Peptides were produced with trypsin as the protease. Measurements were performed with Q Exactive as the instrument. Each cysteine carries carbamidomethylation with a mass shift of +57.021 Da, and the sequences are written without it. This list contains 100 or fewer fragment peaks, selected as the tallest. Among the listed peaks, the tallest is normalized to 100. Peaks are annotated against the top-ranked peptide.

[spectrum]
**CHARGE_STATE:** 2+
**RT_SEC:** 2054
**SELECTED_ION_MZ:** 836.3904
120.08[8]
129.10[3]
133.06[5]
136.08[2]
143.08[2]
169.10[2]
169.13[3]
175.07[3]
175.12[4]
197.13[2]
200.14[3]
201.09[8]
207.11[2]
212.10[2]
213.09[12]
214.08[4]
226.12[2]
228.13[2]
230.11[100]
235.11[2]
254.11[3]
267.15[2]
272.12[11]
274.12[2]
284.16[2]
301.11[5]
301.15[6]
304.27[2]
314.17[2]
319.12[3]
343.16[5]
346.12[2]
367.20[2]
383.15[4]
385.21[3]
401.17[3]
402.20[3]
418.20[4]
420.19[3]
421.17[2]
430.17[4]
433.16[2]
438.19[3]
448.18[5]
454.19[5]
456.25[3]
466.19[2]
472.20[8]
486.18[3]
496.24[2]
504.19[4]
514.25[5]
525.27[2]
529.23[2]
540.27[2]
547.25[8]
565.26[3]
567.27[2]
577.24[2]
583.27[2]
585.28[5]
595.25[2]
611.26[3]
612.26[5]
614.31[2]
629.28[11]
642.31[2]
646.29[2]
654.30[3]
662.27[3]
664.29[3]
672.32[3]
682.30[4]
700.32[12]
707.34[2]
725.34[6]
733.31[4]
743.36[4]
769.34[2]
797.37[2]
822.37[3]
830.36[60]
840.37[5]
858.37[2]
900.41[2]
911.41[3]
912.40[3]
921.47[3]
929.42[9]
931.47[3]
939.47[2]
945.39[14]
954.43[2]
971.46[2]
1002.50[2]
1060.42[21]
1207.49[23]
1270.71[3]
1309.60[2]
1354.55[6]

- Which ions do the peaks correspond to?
  133.06 y1
201.09 b2
212.10 y2-H2O
213.09 y2-NH3
230.11 y2
254.11 b3-H2O
272.12 b3
284.16 internal PVS
301.15 y3
314.17 internal EAI
343.16 internal AAEA
346.12 internal TED
383.15 b4-H2O
385.21 internal AEAI
401.17 b4
433.16 internal STED
472.20 b5
514.25 internal PVSTE
567.27 b6-H2O
585.28 b6
614.31 a7
629.28 internal PVSTED
642.31 b7
725.34 b8-H2O
733.31 y7
743.36 b8
911.41 y9-H2O
912.40 y9-NH3
921.47 b10-H2O
929.42 y9
939.47 b10

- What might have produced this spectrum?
  EAAEAIGTPVSTEDAPN
Conf.: 99%
Probable co-eluting peptide: SSGSFFDDPADENER, 2+, precursor 836.84. Ions: b2 175.07, y1 175.12, b4 319.12, y3 418.20, y4 547.25, y7 830.36, y8 945.39, y9 1060.42, y10 1207.49, y11 1354.55